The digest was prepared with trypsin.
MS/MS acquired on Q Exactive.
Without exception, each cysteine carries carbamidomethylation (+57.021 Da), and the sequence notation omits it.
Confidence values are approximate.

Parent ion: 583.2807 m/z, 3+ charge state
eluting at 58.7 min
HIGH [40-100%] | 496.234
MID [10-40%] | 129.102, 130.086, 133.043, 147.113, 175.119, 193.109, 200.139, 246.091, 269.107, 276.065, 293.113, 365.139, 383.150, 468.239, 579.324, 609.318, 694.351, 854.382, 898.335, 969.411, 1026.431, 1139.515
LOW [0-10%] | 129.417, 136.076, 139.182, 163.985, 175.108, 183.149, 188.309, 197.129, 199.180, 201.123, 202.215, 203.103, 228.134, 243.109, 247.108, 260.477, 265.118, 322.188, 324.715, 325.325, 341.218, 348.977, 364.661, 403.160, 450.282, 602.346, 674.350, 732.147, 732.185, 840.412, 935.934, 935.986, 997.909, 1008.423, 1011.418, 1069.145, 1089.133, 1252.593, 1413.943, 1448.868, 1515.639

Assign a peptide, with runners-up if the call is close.
1. HMNIILGDCDEFRK (0.99)

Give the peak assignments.
496.234 is b4 | 1026.431 is y8 | 269.107 is b2 | 1139.515 is y9 | 609.318 is b5 | 383.150 is b3 | 129.102 is y1-H2O | 365.139 is b3-H2O | 468.239 is a4 | 147.113 is y1 | 133.043 is C(cam) immonium | 246.091 is MN internal | 694.351 is y5 | 276.065 is DC internal | 854.382 is y6 | 969.411 is y7 | 130.086 is y1-NH3 | 579.324 is y4 | 200.139 is NI-CO internal | 450.282 is y3 | 228.134 is NI internal | 1252.593 is y10 | 1008.423 is y8-H2O | 341.218 is NII internal

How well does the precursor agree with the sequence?
The mass error is +1.2 ppm, as the calculated m/z is 583.2800.

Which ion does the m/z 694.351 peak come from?
What appears at m/z 694.351 is y5, namely the last 5 residues (DEFRK), charge 1+.